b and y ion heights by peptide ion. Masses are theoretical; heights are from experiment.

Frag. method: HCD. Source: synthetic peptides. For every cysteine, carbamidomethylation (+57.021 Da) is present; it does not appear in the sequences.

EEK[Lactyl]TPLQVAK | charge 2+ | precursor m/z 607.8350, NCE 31
147.113 88 y1
218.150 19 y2
259.092 7 b2
317.218 10 y3
328.211 6 y6++
329.158 1 b5++
378.734 2 y7++
445.277 11 y4
459.209 10 b3
478.792 2 y8++
558.361 5 y5
560.256 5 b4
655.414 100 y6
756.461 39 y7
956.578 16 y8
1085.620 2 y9

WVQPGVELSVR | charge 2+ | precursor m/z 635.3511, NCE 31
175.119 55 y1
274.187 4 y2
286.155 36 b2
302.177 5 y5++
361.219 5 y3
380.222 1 y7++
414.214 11 b3
428.748 6 y8++
474.303 8 y4
603.346 28 y5
759.436 11 y7
796.399 2 b7
856.489 100 y8
984.547 30 y9
1083.616 3 y10

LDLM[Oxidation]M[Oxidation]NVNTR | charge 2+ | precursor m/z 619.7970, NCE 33
175.119 34 y1
229.118 61 b2
276.167 26 y2
342.202 29 b3
375.682 4 y6++
390.210 75 y3
449.199 45 y7++
489.238 10 b4
489.278 42 y4
505.742 21 y8++
603.321 86 y5
750.356 100 y6
897.392 35 y7
1125.503 15 y9

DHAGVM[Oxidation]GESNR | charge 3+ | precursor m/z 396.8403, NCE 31
175.119 21 y1
188.601 3 y3++
253.093 21 b2
289.162 9 y2
314.131 12 b6++
324.130 14 b3
342.642 3 b7++
355.150 5 y6++
376.194 63 y3
381.152 34 b4
480.220 99 b5
505.237 22 y4
562.258 100 y5
627.255 7 b6
684.277 12 b7
709.293 2 y6

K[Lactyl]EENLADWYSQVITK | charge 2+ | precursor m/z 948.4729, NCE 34
147.113 72 y1
248.160 89 y2
330.166 100 b2
361.245 54 y3
459.209 74 b3
460.313 35 y4
573.251 46 b4
675.404 55 y6
686.336 40 b5
718.820 20 b11++
838.467 40 y7
1024.546 49 y8
1139.573 77 y9
1210.610 100 y10
1323.694 42 y11
1566.780 37 y13

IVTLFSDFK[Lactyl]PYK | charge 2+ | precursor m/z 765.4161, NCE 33
147.113 17 y1
213.160 49 b2
310.176 9 y2
314.207 38 b3
407.229 100 y3
427.292 3 b4
607.345 18 y4
754.413 15 y5
869.440 8 y6
956.472 40 y7
1103.541 48 y8
1216.625 15 y9
1317.672 30 y10
1416.741 4 y11